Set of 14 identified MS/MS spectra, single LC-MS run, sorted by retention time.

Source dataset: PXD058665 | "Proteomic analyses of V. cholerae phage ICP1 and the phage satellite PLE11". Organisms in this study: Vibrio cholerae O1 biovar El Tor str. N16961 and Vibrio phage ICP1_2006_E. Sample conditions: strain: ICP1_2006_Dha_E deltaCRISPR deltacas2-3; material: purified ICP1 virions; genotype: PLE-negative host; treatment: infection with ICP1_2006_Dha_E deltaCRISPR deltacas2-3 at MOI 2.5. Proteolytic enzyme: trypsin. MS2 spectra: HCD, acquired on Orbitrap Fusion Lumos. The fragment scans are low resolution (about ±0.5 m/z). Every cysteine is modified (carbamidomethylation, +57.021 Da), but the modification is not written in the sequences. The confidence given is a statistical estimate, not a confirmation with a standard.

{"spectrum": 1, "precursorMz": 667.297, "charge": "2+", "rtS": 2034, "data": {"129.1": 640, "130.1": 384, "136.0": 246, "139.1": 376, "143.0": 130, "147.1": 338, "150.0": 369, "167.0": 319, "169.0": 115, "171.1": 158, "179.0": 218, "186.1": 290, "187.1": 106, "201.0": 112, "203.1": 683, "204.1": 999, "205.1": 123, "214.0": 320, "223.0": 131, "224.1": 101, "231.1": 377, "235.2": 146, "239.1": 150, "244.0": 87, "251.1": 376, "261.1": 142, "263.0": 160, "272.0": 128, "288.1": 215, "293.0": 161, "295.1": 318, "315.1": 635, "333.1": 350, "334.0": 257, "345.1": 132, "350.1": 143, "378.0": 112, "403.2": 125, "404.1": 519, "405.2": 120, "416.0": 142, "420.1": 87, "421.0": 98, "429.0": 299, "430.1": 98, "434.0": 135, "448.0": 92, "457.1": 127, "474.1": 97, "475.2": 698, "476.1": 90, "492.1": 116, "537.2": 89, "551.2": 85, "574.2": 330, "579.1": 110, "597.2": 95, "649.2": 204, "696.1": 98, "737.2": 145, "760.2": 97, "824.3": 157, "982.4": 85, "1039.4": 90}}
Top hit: M[Oxidation]M[Oxidation]GGTSYVAAEGK [99%]
Molecular formula: C54H88N14O21S2 | Protein match: Flagellin D (flaD, P0C6C6) | Stretches of unproven order: G4-T5
Ion assignments:
  147.1 y1
  204.1 y2
  333.1 y3
  404.1 y4
  475.2 y5
  574.2 y6
  737.2 y7
  824.3 y8
  982.4 y10
  1039.4 y11
  295.1 b2
  597.2 b6
  760.2 b7
  129.1 y1-18
  186.1 y2-18
  315.1 y3-18
  492.1 b5-18
  579.1 b6-18
  136.0 imm Y
  405.2 y4+i
  476.1 y5+i

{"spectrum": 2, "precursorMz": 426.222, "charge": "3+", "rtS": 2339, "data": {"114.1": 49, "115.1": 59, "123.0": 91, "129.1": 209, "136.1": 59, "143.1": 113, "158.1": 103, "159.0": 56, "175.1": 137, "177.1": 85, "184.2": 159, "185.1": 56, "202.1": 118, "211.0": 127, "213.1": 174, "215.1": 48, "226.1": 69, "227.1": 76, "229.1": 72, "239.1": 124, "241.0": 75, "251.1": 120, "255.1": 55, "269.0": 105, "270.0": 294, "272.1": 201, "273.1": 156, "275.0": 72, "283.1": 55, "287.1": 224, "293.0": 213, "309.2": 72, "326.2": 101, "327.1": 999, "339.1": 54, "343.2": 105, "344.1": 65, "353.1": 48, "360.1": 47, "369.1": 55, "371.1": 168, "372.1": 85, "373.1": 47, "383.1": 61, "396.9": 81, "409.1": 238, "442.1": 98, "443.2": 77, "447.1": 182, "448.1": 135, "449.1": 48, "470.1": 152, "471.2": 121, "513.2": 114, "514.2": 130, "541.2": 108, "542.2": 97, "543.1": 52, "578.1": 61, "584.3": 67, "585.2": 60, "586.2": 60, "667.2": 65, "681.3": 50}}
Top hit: RDVVAASMSNAR [99%]
Molecular formula: C50H89N19O18S | Protein match: Uncharacterized protein ORF70 (ORF70, F1D192) | Stretches of unproven order: R1-D2, A6-S7, N10-A11
Ion assignments:
  175.1 y1
  360.1 y3
  447.1 y4
  578.1 y5
  272.1 b2
  371.1 b3
  470.1 b4
  541.2 b5
  158.1 y1-17
  229.1 y2-17
  681.3 b7-18
  129.1 a1
  343.2 a3

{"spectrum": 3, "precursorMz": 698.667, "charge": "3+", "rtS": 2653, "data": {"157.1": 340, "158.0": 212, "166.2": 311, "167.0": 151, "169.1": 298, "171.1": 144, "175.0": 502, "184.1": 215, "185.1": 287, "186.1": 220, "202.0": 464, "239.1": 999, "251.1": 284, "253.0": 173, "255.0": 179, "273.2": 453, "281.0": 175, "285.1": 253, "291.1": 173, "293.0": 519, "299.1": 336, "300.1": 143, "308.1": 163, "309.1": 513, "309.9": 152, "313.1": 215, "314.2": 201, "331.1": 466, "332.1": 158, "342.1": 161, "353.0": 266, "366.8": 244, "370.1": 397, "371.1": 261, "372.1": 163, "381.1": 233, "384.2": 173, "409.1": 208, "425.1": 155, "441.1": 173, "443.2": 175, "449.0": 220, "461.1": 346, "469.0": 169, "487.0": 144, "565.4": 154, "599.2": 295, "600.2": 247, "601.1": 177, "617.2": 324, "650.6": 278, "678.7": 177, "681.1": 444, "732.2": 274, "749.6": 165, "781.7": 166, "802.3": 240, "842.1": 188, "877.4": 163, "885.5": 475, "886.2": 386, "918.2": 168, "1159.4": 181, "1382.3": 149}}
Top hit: VPSNAVVM[Oxidation]SNLM[Oxidation]SDGNDRR [90%]
Molecular formula: C82H140N28O32S2 | Protein match: Uncharacterized protein ORF76 (ORF76, F1D198) | Stretches of unproven order: V1-A5, V6-S13, G15-D17
Ion assignments:
  175.0 y1
  331.1 y2
  166.2 y2(2+)
  617.2 y5
  309.1 y5(2+)
  732.2 y6
  366.8 y6(2+)
  469.0 b5
  157.1 y1-18
  313.1 y2-18
  599.2 y5-18
  802.3 y7-17
  381.1 b4-17
  169.1 a2

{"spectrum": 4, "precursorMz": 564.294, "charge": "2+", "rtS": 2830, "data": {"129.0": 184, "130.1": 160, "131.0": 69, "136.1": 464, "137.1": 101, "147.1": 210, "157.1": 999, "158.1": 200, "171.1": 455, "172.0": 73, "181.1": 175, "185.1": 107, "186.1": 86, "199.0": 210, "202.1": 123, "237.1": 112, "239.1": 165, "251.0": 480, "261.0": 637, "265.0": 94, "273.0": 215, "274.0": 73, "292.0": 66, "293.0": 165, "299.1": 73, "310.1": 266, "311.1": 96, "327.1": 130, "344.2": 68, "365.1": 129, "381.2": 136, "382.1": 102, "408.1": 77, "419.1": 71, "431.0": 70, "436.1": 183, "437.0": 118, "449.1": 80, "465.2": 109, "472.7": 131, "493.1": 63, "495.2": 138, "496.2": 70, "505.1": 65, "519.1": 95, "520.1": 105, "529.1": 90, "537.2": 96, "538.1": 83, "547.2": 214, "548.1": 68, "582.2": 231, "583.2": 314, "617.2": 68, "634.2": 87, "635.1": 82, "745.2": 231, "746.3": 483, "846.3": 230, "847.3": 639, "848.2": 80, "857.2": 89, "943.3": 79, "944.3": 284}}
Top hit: AIPTYSNAYK [99%]
Molecular formula: C52H78N12O16 | Protein match: Conserved structural protein (ORF84, F1D1A6) | Stretches of unproven order: A1-I2
Ion assignments:
  147.1 y1
  310.1 y2
  381.2 y3
  495.2 y4
  582.2 y5
  745.2 y6
  846.3 y7
  943.3 y8
  185.1 b2
  129.0 y1-18
  157.1 a2
  136.1 imm Y

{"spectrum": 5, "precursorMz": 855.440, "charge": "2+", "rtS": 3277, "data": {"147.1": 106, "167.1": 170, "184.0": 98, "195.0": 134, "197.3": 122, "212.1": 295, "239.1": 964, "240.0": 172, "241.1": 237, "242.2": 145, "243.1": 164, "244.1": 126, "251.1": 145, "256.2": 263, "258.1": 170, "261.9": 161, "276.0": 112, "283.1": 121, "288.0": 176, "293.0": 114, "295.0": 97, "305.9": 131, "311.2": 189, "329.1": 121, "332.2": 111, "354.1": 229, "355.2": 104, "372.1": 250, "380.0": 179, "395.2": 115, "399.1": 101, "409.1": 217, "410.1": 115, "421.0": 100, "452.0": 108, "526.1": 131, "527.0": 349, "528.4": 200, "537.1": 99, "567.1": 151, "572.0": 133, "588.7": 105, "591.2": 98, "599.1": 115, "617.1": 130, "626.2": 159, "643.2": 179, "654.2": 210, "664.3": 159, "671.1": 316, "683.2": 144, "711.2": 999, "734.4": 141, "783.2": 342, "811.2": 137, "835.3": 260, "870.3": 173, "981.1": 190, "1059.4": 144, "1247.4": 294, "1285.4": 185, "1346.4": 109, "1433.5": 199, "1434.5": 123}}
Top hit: LKELEVQSTDGTFDK [99%]
Molecular formula: C74H120N18O28 | Protein match: Small ribosomal subunit protein uS2 (rpsB, Q9KPV2) | Stretches of unproven order: L1-Q7, T9-D10, G11-T12
Ion assignments:
  147.1 y1
  261.9 y2
  409.1 y3
  567.1 y5
  783.2 y7
  870.3 y8
  664.3 y6-18
  354.1 b3-17

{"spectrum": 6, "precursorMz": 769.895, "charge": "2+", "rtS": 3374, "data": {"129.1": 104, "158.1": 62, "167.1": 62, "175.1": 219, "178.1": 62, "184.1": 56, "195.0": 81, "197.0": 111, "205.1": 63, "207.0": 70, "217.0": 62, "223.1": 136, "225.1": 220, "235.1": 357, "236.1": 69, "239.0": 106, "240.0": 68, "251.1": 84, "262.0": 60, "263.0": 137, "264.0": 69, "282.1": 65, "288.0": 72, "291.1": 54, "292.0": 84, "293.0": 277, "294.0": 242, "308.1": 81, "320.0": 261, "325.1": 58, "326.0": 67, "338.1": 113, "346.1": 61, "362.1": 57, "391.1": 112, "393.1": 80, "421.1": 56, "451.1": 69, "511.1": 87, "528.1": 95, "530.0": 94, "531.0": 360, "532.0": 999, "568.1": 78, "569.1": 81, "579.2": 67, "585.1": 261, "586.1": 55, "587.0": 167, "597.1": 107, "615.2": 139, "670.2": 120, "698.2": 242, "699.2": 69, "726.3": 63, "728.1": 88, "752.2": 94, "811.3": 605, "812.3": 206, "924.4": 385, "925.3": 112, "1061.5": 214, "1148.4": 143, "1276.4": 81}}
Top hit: DFGASHIIIGHSER [99%]
Molecular formula: C67H103N21O21 | Protein match: Triosephosphate isomerase (tpiA, Q9KNR1) | Stretches of unproven order: D1-F2, A4-S5, H11-E13
Ion assignments:
  175.1 y1
  528.1 y4
  585.1 y5
  698.2 y6
  811.3 y7
  924.4 y8
  1061.5 y9
  531.0 y9(2+)
  263.0 b2
  320.0 b3
  615.2 b6
  728.1 b7
  158.1 y1-17
  511.1 y4-17
  597.1 b6-18
  235.1 a2
  292.0 a3
  391.1 b4 or y3
  1148.4 y10 or b11
  586.1 y5+i
  699.2 y6+i
  812.3 y7+i
  925.3 y8+i

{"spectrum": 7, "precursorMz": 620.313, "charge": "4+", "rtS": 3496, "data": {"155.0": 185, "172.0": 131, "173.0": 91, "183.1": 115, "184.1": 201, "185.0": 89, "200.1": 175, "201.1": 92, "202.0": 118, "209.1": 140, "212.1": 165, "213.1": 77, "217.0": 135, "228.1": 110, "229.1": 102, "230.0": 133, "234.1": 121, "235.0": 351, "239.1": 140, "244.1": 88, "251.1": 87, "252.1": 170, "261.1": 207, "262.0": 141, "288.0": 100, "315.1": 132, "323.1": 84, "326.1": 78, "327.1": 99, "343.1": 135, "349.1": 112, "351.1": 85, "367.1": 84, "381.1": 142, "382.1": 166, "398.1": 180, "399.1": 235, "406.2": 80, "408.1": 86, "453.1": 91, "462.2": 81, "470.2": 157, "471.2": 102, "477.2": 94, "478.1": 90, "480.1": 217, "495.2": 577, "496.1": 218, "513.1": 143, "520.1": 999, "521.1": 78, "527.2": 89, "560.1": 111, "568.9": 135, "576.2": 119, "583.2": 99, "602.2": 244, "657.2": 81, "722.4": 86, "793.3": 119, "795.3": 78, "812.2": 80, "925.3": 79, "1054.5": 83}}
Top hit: GNPNDADKGNIQTVNFANLPHNK [90%]
Molecular formula: C105H164N34O36 | Protein match: Uncharacterized protein (TUST1-10_00440, A0ACD6B8J4) | Stretches of unproven order: G1-N2, P3-K8, G9-V14, N15-F16, N18-L19, N22-K23
Ion assignments:
  261.1 y2
  398.1 y3
  495.2 y4
  722.4 y6
  793.3 y7
  1054.5 y9
  172.0 b2
  812.2 b8
  381.1 y3-17
  477.2 y4-18
  155.0 b2-17
  251.1 b3-18
  252.1 b3-17
  480.1 b5-18
  795.3 b8-17
  496.1 y4+i

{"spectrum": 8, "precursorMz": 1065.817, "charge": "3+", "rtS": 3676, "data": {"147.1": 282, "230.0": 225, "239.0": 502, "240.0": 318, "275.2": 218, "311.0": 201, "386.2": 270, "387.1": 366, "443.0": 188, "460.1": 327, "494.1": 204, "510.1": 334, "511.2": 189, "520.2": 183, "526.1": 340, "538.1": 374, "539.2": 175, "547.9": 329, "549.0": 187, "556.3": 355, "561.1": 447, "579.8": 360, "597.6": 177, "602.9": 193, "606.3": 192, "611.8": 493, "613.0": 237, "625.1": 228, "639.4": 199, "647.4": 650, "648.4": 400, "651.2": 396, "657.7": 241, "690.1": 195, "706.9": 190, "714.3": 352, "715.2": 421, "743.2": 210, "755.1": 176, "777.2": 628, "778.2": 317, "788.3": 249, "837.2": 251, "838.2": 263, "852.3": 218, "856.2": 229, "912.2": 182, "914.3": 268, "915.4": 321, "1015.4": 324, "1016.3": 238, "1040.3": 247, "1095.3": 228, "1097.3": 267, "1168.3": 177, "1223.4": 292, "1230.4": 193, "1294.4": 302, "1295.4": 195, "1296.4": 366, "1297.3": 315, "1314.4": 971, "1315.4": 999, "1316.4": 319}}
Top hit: QQM[Oxidation]TNLHAGDQAYM[Oxidation]FLPSDTHSETGQGAK [90%]
Molecular formula: C133H203N39O49S2 | Protein match: Uncharacterized protein ORF127 (ORF127, F1D1F0) | Stretches of unproven order: Q1-M14, P17-D19, G25-Q26, G27-A28
Ion assignments:
  147.1 y1
  275.2 y3
  460.1 y5
  561.1 y6
  690.1 y7
  777.2 y8
  914.3 y9
  1015.4 y10
  1314.4 y13
  657.7 y13(2+)
  714.3 y14(2+)
  788.3 y15(2+)
  443.0 y5-17
  239.0 b2-18
  715.2 b6-17
  1095.3 b10-17
  1294.4 b12-17
  852.3 b7-17 or y16-18(2+)
  1223.4 b11-17 or y23-18(2+)
  778.2 y8+i
  1016.3 y10+i
  1295.4 b12-17+i
  1315.4 y13+i

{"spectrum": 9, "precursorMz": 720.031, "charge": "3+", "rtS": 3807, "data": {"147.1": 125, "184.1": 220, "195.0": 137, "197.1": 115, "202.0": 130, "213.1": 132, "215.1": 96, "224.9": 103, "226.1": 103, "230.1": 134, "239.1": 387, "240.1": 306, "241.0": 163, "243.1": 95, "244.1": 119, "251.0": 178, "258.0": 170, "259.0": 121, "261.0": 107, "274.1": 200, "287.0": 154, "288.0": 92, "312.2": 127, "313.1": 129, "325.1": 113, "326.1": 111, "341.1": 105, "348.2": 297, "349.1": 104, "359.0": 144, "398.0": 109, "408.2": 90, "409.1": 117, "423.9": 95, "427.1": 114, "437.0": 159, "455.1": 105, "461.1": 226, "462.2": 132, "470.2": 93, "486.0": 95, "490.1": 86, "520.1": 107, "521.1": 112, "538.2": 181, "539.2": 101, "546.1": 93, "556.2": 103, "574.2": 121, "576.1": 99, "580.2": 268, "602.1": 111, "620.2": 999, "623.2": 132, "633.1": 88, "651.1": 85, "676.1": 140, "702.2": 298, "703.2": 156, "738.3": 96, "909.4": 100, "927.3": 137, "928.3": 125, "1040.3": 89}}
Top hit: ETSHTLSGNLGETQEIISNK [99%]
Molecular formula: C89H148N26O36 | Protein match: Uncharacterized protein ORF94 (ORF94, F1D1B6) | Stretches of unproven order: E1-H4, T5-N9, G11-E15
Ion assignments:
  147.1 y1
  261.0 y2
  348.2 y3
  461.1 y4
  574.2 y5
  455.1 b4
  927.3 b9
  1040.3 b10
  243.1 y2-18
  437.0 b4-18
  538.2 b5-18
  738.3 b7-18
  909.4 b9-18
  556.2 b5 or y5-18

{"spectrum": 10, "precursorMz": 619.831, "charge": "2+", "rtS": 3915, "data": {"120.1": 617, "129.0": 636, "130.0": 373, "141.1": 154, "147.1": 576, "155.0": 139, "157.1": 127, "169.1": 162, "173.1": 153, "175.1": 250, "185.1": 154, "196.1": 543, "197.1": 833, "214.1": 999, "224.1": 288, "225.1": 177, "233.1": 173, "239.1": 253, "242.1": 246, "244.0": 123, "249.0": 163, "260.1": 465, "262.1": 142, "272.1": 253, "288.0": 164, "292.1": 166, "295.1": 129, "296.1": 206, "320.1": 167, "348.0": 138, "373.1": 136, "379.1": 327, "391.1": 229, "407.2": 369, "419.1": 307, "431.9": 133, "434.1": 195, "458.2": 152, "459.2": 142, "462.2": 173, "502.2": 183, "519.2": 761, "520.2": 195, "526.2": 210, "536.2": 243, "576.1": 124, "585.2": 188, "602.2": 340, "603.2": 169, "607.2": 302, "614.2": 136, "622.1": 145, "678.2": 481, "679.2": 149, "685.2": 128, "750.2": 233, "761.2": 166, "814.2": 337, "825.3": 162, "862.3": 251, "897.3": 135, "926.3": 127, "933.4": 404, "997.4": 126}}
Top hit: QLATM[Oxidation]AAEFIK [99%]
Molecular formula: C55H91N13O17S | Protein match: Peptidase B (pepB, Q9KTX5) | Stretches of unproven order: Q1-L2
Ion assignments:
  147.1 y1
  260.1 y2
  407.2 y3
  536.2 y4
  607.2 y5
  678.2 y6
  825.3 y7
  926.3 y8
  997.4 y9
  242.1 b2
  129.0 y1-18
  519.2 y4-17
  224.1 b2-18
  295.1 b3-18
  296.1 b3-17
  614.2 b6-18
  685.2 b7-18
  214.1 a2
  120.1 imm F
  520.2 y4-17+i
  679.2 y6+i

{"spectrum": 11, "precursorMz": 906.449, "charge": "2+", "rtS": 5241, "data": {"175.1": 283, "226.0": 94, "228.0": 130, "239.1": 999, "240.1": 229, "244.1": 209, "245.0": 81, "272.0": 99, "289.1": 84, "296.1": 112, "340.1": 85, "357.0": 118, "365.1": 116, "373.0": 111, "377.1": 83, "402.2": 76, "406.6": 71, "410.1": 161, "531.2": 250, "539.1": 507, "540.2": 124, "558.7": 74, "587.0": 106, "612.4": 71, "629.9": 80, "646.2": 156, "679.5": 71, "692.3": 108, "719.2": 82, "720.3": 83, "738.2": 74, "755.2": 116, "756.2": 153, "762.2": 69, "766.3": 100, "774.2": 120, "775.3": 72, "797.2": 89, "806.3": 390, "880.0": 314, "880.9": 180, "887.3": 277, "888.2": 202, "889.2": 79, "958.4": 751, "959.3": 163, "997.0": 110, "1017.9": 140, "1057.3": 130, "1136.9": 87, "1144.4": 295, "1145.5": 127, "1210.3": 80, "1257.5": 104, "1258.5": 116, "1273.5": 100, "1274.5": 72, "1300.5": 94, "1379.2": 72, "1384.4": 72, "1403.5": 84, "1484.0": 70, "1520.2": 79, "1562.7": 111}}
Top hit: [Gln->pyro-Glu]-QALNEESVALQDELNR [99%]
Molecular formula: C75H122N22O30 | Protein match: Flagellin A (flaA, P0C6C3) | Stretches of unproven order: Q1-L3
Ion assignments:
  175.1 y1
  289.1 y2
  402.2 y3
  531.2 y4
  646.2 y5
  774.2 y6
  887.3 y7
  958.4 y8
  1057.3 y9
  1144.4 y10
  1273.5 y11
  296.1 b3
  410.1 b4
  539.1 b5
  755.2 b7
  272.0 y2-17
  756.2 y6-18
  806.3 y14-18(2+)
  738.2 b7-17
  540.2 b5+i
  775.3 y6+i
  888.2 y7+i
  959.3 y8+i
  1145.5 y10+i
  1274.5 y11+i

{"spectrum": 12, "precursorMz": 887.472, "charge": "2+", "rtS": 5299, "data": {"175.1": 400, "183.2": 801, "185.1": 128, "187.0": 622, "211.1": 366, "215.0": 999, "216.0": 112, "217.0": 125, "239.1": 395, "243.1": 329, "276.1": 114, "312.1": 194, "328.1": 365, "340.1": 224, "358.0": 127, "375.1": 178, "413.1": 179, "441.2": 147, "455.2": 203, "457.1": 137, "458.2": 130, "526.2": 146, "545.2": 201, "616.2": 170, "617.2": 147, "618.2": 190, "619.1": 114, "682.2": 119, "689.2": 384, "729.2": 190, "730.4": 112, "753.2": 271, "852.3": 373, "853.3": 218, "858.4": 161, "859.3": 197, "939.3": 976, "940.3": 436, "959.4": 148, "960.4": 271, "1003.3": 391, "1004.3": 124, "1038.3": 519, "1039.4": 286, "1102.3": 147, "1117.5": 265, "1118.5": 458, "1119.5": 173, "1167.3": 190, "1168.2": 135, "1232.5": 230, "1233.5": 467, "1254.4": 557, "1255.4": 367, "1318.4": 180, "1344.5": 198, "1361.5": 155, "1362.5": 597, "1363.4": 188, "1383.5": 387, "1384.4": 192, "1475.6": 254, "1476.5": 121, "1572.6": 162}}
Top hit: TTPLEDGTTEIAGLSIR [90%]
Molecular formula: C75H128N20O29 | Protein match: Uncharacterized protein ORF125 (ORF125, F1D1E8) | Stretches of unproven order: T1-L4, G7-T8, E10-I11, G13-L14, S15-R17
Ion assignments:
  375.1 y3
  545.2 y5
  616.2 y6
  858.4 y8
  959.4 y9
  1117.5 y11
  1232.5 y12
  1361.5 y13
  413.1 b4
  185.1 b2-18
  175.1 y1 or a2
  729.2 y7 or y14-18(2+)

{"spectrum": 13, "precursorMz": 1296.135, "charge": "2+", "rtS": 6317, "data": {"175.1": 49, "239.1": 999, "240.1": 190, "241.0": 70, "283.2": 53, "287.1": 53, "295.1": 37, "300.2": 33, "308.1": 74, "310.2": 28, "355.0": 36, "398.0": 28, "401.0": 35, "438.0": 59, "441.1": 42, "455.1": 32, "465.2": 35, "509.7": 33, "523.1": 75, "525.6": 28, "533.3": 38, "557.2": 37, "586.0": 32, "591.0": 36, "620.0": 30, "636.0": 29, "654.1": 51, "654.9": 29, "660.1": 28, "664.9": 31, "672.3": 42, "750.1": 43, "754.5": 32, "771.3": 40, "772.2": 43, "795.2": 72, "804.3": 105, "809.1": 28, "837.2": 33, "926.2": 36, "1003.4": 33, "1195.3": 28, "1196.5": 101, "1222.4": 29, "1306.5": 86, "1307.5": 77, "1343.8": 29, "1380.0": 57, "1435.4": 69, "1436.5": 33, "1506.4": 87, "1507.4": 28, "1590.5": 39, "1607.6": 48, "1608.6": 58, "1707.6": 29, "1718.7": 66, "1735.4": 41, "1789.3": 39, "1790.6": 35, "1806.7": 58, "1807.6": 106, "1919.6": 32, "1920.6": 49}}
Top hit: NANDGISIAQTAEGAMNESTSILQR [90%]
Molecular formula: C104H175N33O42S | Protein match: Flagellin A (flaA, P0C6C3) | Stretches of unproven order: N1-S7, A9-Q10, G14-E18, S19-Q24
Ion assignments:
  175.1 y1
  804.3 y7
  1306.5 y12
  1435.4 y13
  1506.4 y14
  1607.6 y15
  1806.7 y17
  1919.6 y18
  672.3 b7
  1590.5 y15-17
  1718.7 y16-17
  654.1 b7-18
  557.2 a6
  654.9 b7-18+i
  1307.5 y12+i
  1436.5 y13+i
  1507.4 y14+i
  1608.6 y15+i

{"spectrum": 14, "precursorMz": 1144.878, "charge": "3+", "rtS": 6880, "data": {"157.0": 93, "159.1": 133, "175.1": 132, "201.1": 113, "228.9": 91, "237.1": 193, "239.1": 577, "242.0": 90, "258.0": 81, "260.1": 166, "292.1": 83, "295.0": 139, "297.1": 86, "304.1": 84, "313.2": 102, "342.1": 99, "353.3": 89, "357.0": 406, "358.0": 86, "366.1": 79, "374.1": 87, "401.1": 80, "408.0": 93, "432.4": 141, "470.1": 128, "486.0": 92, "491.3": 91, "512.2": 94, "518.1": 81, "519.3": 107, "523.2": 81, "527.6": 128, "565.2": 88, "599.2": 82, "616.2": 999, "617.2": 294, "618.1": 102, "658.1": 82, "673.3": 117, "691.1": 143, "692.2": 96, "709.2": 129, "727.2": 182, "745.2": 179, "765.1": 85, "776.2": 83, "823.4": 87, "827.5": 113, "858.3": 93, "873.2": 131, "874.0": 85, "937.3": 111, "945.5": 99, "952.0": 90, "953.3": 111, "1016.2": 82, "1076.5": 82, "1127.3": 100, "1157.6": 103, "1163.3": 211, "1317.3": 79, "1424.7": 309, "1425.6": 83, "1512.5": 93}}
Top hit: TYNSGSVLSNWNGIDLAEGYQSMSIEPSGDLK [90%]
Molecular formula: C148H226N38O54S | Protein match: Uncharacterized protein ORF83 (ORF83, F1D1A5) | Stretches of unproven order: T1-G5, S6-V7, L8-Q21, S28-D30, L31-K32
Ion assignments:
  260.1 y2
  519.3 y5
  616.2 y6
  745.2 y7
  858.3 y8
  945.5 y9
  1076.5 y10
  1163.3 y11
  523.2 b5
  709.2 b7
  242.0 y2-18
  357.0 y3-18
  599.2 y6-17
  727.2 y7-18
  237.1 a2
  159.1 imm W
  358.0 y3-18+i
  617.2 y6+i